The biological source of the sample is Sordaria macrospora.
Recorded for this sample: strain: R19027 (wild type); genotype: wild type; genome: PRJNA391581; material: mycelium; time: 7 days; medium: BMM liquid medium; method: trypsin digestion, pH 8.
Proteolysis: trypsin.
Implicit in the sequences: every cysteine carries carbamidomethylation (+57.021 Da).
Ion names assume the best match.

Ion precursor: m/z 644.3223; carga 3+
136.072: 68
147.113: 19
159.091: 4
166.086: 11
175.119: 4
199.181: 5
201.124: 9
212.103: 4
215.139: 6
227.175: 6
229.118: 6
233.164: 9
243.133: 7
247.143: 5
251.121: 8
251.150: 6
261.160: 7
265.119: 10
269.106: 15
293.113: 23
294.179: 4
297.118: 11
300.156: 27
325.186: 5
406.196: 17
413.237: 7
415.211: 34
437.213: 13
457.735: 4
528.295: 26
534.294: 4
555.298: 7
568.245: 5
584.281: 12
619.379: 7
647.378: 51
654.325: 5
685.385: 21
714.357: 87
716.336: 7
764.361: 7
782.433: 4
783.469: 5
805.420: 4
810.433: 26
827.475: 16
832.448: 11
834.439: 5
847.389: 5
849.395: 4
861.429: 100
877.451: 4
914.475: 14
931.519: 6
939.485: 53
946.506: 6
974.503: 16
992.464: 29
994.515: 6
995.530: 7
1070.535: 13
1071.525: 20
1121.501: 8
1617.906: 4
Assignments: 147.11 = y1; 215.14 = internal IE-28; 243.13 = internal IE; 251.15 = internal IH; 265.12 = internal EY-28; 269.11 = internal HM; 293.11 = internal EY; 300.16 = internal GEI; 406.20 = internal IEY; 415.21 = y3; 437.21 = internal GEIH; 528.30 = y4; 534.29 = b4; 619.38 = a5; 647.38 = b5; 714.36 = y6; 810.43 = b6; 861.43 = y7; 939.49 = b7; 992.46 = y8; 1070.54 = b8; 1121.50 = y9
Matches: {"KIEYIYEMFGEIHMK": "99%"}
Molecular formula: C90H135N19O24S2
Theoretical neutral mass: 1929.9369 Da
Bonds covered: 9 of 14
Protein match: Uncharacterized protein (SMACR_09337, A0A8S8ZER1)
Protein's organism: Sordaria macrospora
Residues whose order the peaks leave open: K1-Y4, G10-E11, H13-M14